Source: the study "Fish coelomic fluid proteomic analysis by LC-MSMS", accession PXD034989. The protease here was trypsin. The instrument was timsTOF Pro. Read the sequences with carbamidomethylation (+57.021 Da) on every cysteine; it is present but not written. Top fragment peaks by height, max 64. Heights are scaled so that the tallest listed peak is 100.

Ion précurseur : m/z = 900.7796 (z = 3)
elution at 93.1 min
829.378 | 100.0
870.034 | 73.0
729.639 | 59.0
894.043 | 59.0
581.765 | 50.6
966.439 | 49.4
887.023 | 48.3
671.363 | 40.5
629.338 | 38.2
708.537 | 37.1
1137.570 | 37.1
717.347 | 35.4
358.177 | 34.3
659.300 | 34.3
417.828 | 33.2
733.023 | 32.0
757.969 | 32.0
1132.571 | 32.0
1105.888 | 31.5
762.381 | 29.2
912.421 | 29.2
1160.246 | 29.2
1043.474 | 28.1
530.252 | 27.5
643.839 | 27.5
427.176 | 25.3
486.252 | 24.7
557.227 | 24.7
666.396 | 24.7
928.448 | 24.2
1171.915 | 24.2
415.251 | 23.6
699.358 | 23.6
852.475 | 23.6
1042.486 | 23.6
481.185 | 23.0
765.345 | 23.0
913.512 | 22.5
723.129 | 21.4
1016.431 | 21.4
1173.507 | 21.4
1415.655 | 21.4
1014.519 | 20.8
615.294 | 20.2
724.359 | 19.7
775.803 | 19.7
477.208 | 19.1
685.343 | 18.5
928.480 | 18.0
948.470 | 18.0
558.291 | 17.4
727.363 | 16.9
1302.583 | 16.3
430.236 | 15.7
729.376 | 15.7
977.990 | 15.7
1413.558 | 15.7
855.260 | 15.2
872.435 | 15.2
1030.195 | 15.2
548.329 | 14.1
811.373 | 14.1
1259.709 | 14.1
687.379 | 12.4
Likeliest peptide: VSLELEGGSSTILLEEDVTQDFYR - 60% / another sequence or form - 40%
Precursor neutral mass: 2699.317 Da
Labelled peaks:
829.38	y6
928.45	y7
1043.47	y8
671.36	b6
872.44	b9
811.37	y6-H2O